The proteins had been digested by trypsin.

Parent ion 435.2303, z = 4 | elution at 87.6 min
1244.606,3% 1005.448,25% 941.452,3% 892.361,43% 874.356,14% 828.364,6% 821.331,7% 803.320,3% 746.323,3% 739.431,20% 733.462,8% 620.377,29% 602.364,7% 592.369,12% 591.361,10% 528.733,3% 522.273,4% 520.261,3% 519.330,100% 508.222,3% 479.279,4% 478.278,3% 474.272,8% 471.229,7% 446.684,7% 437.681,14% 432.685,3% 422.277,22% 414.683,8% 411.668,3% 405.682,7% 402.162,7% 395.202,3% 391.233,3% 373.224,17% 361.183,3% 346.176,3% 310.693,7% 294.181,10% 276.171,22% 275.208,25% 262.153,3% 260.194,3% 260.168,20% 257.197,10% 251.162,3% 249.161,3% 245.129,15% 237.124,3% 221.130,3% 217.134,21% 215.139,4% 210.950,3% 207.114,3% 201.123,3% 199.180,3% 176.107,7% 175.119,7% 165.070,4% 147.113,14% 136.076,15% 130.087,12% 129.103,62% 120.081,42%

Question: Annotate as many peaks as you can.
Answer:
mz,ion
147.113,y1
275.208,y2
422.277,y3
519.330,y4
260.168,y4++
620.377,y5
310.693,y5++
733.462,y6
821.331,b7
892.361,b8
446.684,b8++
1005.448,b9
129.103,y1-H2O
130.087,y1-NH3
257.197,y2-H2O
602.364,y5-H2O
803.320,b7-H2O
402.162,b7-H2O++
828.364,b8-CH4SO
874.356,b8-H2O
437.681,b8-H2O++
941.452,b9-CH4SO
215.139,int IT
217.134,int PF-CO
245.129,int PF
276.171,int FK
346.176,int TPF
373.224,int PFK
474.272,int TPFK
120.081,imm(F)

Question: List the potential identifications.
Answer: M(+15.99)QFHSSSALITPFKK (near certain)

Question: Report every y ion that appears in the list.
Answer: y1, y2, y3, y4, y5 and y6.

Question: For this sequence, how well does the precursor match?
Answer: +0.1 ppm, based on a calculated m/z of 435.2303.